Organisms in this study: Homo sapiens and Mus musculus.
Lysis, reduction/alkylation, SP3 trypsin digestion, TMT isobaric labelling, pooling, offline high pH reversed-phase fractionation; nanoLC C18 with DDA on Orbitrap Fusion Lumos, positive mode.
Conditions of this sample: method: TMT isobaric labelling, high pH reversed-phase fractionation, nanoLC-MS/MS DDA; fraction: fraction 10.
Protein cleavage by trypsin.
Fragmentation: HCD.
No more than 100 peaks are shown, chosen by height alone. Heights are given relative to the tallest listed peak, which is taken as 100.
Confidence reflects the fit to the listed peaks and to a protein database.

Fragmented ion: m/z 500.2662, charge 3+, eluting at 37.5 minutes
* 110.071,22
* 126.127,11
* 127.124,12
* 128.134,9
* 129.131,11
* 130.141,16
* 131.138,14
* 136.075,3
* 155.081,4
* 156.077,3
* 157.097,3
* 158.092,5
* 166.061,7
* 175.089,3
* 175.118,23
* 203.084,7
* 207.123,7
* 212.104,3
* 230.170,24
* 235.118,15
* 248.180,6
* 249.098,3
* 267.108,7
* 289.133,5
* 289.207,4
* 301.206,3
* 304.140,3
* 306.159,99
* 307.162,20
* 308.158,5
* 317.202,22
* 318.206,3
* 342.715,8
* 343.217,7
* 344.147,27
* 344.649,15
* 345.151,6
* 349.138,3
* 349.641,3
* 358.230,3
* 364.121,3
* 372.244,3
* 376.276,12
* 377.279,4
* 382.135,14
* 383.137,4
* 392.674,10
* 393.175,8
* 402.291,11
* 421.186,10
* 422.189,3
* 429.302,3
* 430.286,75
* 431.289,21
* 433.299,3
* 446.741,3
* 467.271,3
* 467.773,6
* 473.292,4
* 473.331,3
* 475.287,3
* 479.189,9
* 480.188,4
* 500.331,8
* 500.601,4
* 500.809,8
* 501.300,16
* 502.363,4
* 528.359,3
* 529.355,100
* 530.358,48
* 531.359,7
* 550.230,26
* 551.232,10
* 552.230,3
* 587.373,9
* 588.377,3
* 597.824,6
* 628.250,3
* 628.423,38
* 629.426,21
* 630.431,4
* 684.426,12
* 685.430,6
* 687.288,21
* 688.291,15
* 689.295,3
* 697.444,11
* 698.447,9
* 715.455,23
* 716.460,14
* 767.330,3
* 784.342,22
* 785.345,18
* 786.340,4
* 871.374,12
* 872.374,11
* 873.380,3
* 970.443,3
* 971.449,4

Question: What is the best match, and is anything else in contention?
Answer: [+229.1629]-SLVVSPHEDMR (prob. 0.99)

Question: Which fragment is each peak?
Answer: y1 (175.118); y2 (306.159); y3 (421.186); y4 (550.230); y5 (687.288); y5^2+ (344.147); y6 (784.342); y6^2+ (392.674); y7 (871.374); y8 (970.443); b1 (317.202); b2 (430.286); b3 (529.355); b4 (628.423); b5 (715.455); b7^2+ (475.287); y1-NH3 (158.092); y2-NH3 (289.133); y4-NH3^2+ (267.108); b5-H2O (697.444); a1 (289.207); a2 (402.291); int PH-CO (207.123); int PH (235.118); int HED (382.135); int PHED (479.189); imm H (110.071); intact tag (230.170); reporter (126.127); reporter (127.124); reporter (128.134); reporter (129.131); reporter (130.141); reporter (131.138); y2 M+1 (307.162); b1 M+1 (318.206); y5^2+ M+1 (344.649); y5^2+ M+2 (345.151); int HED M+1 (383.137); y6^2+ M+1 (393.175); y3 M+1 (422.189); b2 M+1 (431.289); int PHED M+1 (480.188); b3 M+1 (530.358); b3 M+2 (531.359); y4 M+1 (551.232); y4 M+2 (552.230); b4 M+1 (629.426); b4 M+2 (630.431); y5 M+1 (688.291); y5 M+2 (689.295); b5-H2O M+1 (698.447); b5 M+1 (716.460); y6 M+1 (785.345); y7 M+1 (872.374); y7 M+2 (873.380)

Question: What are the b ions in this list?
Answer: b1, b2, b3, b4, b5 and b7.

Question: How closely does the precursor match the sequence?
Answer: The calculated m/z equals 500.2677; accordingly, the error equals -3.0 ppm.